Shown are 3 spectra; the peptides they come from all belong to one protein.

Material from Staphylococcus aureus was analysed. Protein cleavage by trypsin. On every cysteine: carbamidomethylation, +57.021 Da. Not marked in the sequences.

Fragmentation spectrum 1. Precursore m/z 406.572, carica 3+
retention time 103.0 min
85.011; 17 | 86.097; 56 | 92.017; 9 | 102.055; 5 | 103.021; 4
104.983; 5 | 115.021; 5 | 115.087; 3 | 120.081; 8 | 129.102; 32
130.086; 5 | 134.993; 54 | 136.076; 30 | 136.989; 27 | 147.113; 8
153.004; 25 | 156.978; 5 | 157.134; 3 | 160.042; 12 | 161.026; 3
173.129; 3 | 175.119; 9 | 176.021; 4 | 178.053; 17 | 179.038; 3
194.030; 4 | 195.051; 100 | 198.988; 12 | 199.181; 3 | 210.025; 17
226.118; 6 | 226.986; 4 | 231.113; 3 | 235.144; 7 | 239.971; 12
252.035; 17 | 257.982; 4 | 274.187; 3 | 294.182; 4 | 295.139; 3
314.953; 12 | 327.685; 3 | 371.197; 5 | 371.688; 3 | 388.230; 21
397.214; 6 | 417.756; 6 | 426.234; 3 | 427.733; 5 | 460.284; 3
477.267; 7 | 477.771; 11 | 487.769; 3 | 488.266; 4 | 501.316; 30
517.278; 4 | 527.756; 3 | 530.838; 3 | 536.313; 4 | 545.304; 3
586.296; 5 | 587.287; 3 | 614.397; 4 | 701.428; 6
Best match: KYPQSLINVR (very strong, 99%)
Explained peaks: 86.097 is immonium L/I; 136.076 is immonium Y; 175.119 is y1; 274.187 is y2; 371.197 is y3-NH3; 388.230 is y3; 426.234 is int PQSL; 501.316 is y4; 517.278 is b4; 545.304 is y9^2; 586.296 is b5-H2O; 587.287 is b5-NH3; 614.397 is y5; 701.428 is y6

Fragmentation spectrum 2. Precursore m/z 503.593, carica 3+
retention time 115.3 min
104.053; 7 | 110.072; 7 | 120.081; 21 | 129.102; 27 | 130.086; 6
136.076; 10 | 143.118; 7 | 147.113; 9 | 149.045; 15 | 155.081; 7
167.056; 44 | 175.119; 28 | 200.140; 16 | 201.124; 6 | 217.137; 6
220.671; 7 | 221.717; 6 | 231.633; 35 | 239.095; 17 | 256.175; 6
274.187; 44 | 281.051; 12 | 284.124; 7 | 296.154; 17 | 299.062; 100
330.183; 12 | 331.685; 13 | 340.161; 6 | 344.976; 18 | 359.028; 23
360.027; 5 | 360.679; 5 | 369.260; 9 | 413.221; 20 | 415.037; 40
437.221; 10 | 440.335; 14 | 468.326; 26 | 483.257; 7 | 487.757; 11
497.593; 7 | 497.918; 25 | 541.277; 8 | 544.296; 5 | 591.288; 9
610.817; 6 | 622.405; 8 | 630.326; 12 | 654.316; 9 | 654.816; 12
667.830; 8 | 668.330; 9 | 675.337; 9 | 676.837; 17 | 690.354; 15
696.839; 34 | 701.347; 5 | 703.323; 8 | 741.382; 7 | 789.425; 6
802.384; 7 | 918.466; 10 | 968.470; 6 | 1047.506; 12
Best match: VGDRYVVEEMRR (very strong, 99%)
Explained peaks: 104.053 is immonium M; 129.102 is a2; 136.076 is immonium Y; 175.119 is y1; 231.633 is y3^2; 296.154 is y4^2; 360.679 is y5^2; 413.221 is y9^3; 497.593 is precursor-H2O^3; 497.918 is precursor-NH3^3; 541.277 is y8^2; 591.288 is b5; 610.817 is y9-NH3^2; 667.830 is b11^2; 668.330 is y10-NH3^2; 676.837 is y10^2; 690.354 is b6; 696.839 is y11-NH3^2; 703.323 is y5-NH3; 789.425 is b7; 802.384 is y6-NH3; 918.466 is b8; 1047.506 is b9

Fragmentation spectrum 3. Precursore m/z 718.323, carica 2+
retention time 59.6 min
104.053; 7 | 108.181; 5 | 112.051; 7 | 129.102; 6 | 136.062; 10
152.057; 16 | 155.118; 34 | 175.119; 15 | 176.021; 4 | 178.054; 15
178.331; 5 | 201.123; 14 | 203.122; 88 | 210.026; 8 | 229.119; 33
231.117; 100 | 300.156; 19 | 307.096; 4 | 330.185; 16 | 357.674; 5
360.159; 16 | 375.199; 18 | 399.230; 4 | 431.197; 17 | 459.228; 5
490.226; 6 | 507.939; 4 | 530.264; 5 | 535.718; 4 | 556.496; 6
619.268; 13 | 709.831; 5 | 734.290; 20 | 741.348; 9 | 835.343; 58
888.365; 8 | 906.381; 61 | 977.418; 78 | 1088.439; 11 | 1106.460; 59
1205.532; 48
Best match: VMVEAATDEDAER (very strong, 99%)
Explained peaks: 104.053 is immonium M; 175.119 is y1; 201.123 is int VE-CO; 203.122 is a2; 229.119 is int VE; 231.117 is b2; 300.156 is int VEA; 330.185 is b3; 360.159 is int MVE; 375.199 is y3; 431.197 is int MVEA; 459.228 is b4; 490.226 is y4; 530.264 is b5; 619.268 is y5; 734.290 is y6; 835.343 is y7; 888.365 is y8-H2O; 906.381 is y8; 977.418 is y9; 1106.460 is y10; 1205.532 is y11

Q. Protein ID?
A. Phosphoglucosamine mutase (glmM, P65704).

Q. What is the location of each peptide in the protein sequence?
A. VGDRYVVEEMRR (308-319), KYPQSLINVR (370-379), VMVEAATDEDAER (422-434).

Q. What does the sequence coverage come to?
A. 8%, that is 35 of 451 residues.